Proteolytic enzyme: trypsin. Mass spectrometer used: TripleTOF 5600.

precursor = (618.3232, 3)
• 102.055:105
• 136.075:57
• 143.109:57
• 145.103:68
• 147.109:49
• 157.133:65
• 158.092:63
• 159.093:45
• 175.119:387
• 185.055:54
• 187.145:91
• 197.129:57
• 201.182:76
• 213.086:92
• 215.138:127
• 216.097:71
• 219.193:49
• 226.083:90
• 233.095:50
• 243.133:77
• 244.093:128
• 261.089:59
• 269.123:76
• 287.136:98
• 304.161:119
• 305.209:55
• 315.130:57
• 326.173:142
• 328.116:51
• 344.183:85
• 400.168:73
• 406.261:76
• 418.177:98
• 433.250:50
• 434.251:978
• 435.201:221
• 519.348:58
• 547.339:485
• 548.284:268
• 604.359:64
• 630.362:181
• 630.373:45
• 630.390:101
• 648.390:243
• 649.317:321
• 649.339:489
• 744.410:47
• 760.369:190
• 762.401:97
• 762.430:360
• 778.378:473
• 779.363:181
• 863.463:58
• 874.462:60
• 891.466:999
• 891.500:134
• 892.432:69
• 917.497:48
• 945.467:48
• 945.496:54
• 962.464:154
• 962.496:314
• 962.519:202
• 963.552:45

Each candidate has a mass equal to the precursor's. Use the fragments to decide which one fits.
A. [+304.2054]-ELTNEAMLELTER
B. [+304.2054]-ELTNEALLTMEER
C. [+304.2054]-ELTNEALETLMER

Option: C; peptide: [+304.2054]-ELTNEALETLMER. Matches (b and y ions) = 9 for A, 10 for B and 13 for C.

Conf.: 0.99
Peaks accounted for: 175.119 (y1); 304.161 (y2); 435.201 (y3); 548.284 (y4); 649.339 (y5); 778.378 (y6); 962.496 (y8); 434.251 (b1); 547.339 (b2); 648.390 (b3); 762.430 (b4); 891.466 (b5); 962.519 (b6); 158.092 (y1-NH3); 287.136 (y2-NH3); 418.177 (y3-NH3); 760.369 (y6-H2O); 945.467 (y8-NH3); 630.373 (b3-H2O); 744.410 (b4-H2O); 874.462 (b5-NH3); 945.496 (b6-NH3); 406.261 (a1); 519.348 (a2); 187.145 (int. LT-CO); 197.129 (int. LT-H2O); 215.138 (int. LT); 216.097 (int. TN); 226.083 (int. NE-H2O); 233.095 (int. ME-CO); 243.133 (int. LE); 244.093 (int. NE); 261.089 (int. ME); 315.130 (int. NEA); 326.173 (int. LET-H2O); 344.183 (int. LET); 102.055 (Imm-E)